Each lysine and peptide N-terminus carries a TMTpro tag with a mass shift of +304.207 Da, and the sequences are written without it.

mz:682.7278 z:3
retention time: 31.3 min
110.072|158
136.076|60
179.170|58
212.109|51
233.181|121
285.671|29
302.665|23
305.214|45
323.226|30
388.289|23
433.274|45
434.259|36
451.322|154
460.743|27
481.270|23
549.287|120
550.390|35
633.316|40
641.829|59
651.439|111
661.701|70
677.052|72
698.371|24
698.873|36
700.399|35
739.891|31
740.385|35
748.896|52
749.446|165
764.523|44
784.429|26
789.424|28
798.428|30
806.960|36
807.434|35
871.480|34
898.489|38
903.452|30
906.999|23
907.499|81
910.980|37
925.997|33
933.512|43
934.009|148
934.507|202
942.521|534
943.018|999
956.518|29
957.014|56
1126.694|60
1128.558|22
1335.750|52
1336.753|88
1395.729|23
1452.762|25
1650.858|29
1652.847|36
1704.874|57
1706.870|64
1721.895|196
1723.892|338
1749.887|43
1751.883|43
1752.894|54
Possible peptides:
- EDSQRPGAHLTVK | 99%
Chemical formula: C76[13C]14H150N22[15N]4O27; Calculated mass: 2045.1515 Da; Share of listed intensity explained: 27%; Bond coverage: 7 of 12; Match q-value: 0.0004; Order not fixed by the main ion series: S3-R5, P6-H9
Peak identities: H immonium (110.07); whole tag (305.21); b1 (434.26); y1 (451.32); b5++ (460.74); b2 (549.29); y2 (550.39); b9-NH3++ (633.32); b9++ (641.83); y3 (651.44); prec-NH3+++ (677.05); b10++ (698.37); b10++ 13C (698.87); b11-H2O++ (739.89); b11-NH3++ (740.39); b11++ (748.90); y11++ (749.45); y4 (764.52); b12-H2O++ (789.42); b12++ (798.43); y12++ (806.96); b5-NH3 (903.45); y8 (1126.69); b8-NH3 (1128.56); b10 (1395.73)

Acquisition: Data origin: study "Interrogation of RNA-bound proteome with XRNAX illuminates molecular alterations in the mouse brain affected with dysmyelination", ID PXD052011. The sample was sourced from Mus musculus. The sample: material: whole brain. The digestion used trypsin. These are HCD spectra acquired on Q Exactive HF-X.